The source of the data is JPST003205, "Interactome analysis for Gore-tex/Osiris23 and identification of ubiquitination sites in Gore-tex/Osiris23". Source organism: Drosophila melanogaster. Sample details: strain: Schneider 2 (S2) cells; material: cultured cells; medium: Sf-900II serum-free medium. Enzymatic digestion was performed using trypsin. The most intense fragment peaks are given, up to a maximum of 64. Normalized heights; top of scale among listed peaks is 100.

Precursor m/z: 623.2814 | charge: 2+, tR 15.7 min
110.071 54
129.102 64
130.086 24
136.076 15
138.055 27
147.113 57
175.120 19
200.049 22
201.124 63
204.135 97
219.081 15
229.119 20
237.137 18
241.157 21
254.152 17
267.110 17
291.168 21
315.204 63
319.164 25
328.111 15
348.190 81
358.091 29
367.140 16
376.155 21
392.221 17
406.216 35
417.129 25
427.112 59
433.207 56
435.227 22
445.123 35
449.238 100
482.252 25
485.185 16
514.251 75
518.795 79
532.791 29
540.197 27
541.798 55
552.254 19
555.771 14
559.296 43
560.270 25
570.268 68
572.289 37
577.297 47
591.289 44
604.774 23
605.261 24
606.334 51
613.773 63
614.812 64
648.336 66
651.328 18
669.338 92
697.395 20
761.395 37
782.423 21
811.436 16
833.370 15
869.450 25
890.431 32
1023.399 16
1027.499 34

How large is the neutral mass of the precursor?
1244.548 Da, calculated as (m/z − 1.00728) × 2.

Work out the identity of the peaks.
ion	m/z
y1+ +K	147.113
y3+ +PA	315.204
y7+	761.395
y8+ +E	890.431
y9+ +H	1027.499
y9++	514.251
b2+ +AM(ox)	219.081
b4+ +HE	485.185
y1-H2O+	129.102
y1-NH3+	130.086
y2-NH3+	201.124
y7-CH4SO+	697.395
y9-CH4SO++	482.252
prec-CH4SO++	591.289
immonium H	110.071

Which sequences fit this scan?
AM(ox)HEGEM(ox)LPAK
Conf.: secure

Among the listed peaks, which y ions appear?
y1, y3, y7, y8 and y9.

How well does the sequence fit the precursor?
The theoretical m/z is 623.2837, which gives an error of -3.8 ppm.